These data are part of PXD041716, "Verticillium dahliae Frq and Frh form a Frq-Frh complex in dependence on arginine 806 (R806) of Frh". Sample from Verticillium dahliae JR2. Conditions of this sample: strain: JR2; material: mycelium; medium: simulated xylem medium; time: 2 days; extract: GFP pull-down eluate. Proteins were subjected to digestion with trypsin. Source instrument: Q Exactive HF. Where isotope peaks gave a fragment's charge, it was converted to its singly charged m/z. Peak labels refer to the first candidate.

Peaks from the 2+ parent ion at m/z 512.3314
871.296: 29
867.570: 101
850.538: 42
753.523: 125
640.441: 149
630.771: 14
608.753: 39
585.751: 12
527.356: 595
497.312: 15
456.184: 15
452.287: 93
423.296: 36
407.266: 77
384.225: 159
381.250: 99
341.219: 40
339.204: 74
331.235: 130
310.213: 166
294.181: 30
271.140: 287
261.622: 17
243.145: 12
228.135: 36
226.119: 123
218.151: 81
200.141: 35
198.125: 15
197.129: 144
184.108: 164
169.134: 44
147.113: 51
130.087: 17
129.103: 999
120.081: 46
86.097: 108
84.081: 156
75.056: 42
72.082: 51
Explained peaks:
- 72.082: imm(V)
- 84.081: imm(K-NH3)
- 86.097: imm(L/I)
- 129.103: a1
- 130.087: y1-NH3
- 147.113: y1
- 169.134: internal PV-CO
- 197.129: internal PV
- 200.141: y2-H2O
- 218.151: y2
- 228.135: internal NL
- 243.145: a2
- 271.140: b2
- 310.213: internal IPV
- 331.235: y3
- 341.219: internal NLI
- 381.250: internal PVIA
- 384.225: b3
- 423.296: internal LIPV
- 497.312: b4
- 527.356: y5
- 640.441: y6
- 753.523: y7
- 850.538: y8-NH3
- 867.570: y8
Proposed sequence: [+57.0215]-VNLIPVIAK
Probability correct: 90%
Alternatives: none
Formula: C48H86N12O12
Calculated mass: 1022.6488 Da
Intensity explained: 82%
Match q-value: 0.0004
Measured neutral mass: 1022.648 Da
Stretches of unproven order: P5-V6